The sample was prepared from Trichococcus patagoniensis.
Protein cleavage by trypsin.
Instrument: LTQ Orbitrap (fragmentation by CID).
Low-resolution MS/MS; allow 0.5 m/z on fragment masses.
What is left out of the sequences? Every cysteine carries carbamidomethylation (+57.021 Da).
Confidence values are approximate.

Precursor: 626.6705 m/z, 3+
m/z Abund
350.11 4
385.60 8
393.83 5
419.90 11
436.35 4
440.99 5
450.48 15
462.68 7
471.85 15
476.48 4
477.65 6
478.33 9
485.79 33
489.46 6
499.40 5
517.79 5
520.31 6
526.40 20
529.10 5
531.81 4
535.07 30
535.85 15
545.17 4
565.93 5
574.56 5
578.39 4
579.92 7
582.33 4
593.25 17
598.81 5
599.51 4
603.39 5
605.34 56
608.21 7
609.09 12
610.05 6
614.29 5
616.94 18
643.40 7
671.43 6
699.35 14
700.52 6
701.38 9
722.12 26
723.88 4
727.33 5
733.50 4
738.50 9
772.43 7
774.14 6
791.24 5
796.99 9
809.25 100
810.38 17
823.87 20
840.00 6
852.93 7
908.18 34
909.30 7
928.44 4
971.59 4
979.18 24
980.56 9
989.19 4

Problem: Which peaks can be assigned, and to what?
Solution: 478.33 -> y4 | 593.25 -> y5 +D | 722.12 -> y6 +E | 809.25 -> y7 +S | 908.18 -> y8 +V | 979.18 -> y9 +A | 699.35 -> b6 | 450.48 -> b8++ +SI | 485.79 -> b9++ +A | 535.07 -> b10++ +V | 643.40 -> b12++ +SE | 701.38 -> b13++ +D | 823.87 -> b15++ +M[+15.9949]V | 791.24 -> y7-H2O | 526.40 -> b10-H2O++ | 700.52 -> b6 isotope | 810.38 -> y7 isotope | 909.30 -> y8 isotope

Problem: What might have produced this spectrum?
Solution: FRGKPLSIAVSEDM[+15.9949]VGR
Assignment confidence: 0.99

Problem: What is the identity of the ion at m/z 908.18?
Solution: The ion y8 accounts for m/z 908.18: the last 8 residues (VSEDMVGR), charge 1+.

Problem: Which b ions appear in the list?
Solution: b6, b8, b9, b10, b12, b13 and b15.

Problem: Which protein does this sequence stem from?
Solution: V-type ATP synthase beta chain (atpB, A0A2T5IRH0), residues 72 to 88.